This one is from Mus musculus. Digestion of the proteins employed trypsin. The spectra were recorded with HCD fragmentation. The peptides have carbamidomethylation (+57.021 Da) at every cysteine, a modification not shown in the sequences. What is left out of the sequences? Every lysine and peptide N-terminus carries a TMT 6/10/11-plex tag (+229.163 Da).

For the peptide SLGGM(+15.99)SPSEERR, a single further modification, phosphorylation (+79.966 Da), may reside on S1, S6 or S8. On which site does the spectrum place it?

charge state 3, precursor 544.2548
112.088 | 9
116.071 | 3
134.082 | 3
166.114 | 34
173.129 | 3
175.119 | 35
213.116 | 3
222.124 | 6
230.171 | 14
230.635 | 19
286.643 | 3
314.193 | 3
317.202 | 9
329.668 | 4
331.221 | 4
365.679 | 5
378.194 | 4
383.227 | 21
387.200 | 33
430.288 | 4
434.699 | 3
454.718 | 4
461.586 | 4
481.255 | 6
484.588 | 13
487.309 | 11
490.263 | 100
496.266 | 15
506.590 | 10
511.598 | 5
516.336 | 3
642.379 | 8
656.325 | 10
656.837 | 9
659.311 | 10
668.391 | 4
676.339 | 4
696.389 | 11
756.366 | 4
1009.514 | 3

Answer: S6 (SLGGM(+15.99)S(+79.97)PSEERR). Evidence: y6 2+ at 387.200 and y5 at 676.339. Fits S6. Does not fit S8. Localization to S6 is in line with b1 at 317.202, b2 at 430.288 and b3 at 487.309; localization to S1 is not.

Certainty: near certain
Ion assignments: y1 (175.119), y2 2+ (166.114), y6 2+ (387.200), y3 2+ (230.635), tag ion (230.171), b3 (487.309), y5-NH3 (659.311), immonium R-NH3 (112.088), b1 (317.202), y3-NH3 2+ (222.124), p-H3PO4 3+ (511.598), b2 (430.288), y2 (331.221), y6-NH3 (756.366), y5-H2O 2+ (329.668), y5 (676.339), y6-H2O 2+ (378.194), y2-NH3 (314.193), y4-NH3 2+ (286.643)